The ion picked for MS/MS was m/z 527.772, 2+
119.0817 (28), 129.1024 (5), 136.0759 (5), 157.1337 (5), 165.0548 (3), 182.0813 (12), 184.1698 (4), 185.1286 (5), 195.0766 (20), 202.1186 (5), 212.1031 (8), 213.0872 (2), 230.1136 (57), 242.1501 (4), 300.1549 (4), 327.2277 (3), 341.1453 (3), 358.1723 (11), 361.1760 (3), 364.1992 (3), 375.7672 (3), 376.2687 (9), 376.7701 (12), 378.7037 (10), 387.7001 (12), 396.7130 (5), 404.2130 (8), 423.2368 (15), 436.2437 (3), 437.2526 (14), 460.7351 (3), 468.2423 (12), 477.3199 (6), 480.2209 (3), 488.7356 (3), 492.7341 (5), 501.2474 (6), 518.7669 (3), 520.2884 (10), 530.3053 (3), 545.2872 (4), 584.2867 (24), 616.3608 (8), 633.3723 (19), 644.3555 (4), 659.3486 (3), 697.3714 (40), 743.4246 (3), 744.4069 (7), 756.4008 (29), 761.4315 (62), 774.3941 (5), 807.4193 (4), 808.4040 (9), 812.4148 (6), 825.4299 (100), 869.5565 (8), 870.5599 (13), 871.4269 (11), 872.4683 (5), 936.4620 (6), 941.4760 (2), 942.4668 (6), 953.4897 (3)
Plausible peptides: {"TQQLM[Oxidation]RVY": 0.99}
Calculated monoisotopic mass: 1053.5277 Da; Backbone bonds with an ion: 7 of 7; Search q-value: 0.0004
Assigned peaks:
ion	m/z
immonium Y	136.0759
y1	182.0813
a2	202.1186
b2-18	212.1031
b2-17	213.0872
b2	230.1136
QL internal	242.1501
b3-17	341.1453
b3	358.1723
b6(2+)	387.7001
y3	437.2526
parent-18(2+)	518.7669
y4-64	520.2884
QLM[Oxidation]R internal	545.2872
y4	584.2867
y5-64	633.3723
y5	697.3714
y6-64	761.4315
b6	774.3941
y6-17	808.4040
y6	825.4299
y7-17	936.4620
y7	953.4897
Probably co-isolated: LADPENRQL (2+, m/z 528.28): b2 185.1286, b3 300.1549, y4 530.3053, y5 659.3486, y6 756.4008, y7 871.4269, y8 942.4668

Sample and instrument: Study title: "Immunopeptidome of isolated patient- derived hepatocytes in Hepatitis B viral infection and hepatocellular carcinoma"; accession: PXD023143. Sampled organism(s): Homo sapiens. The sample: extract: HLA-I bound peptides (immunoprecipitation). No digest: the peptides were measured without adding a protease. MS2 spectra: HCD, acquired on Orbitrap Fusion Lumos.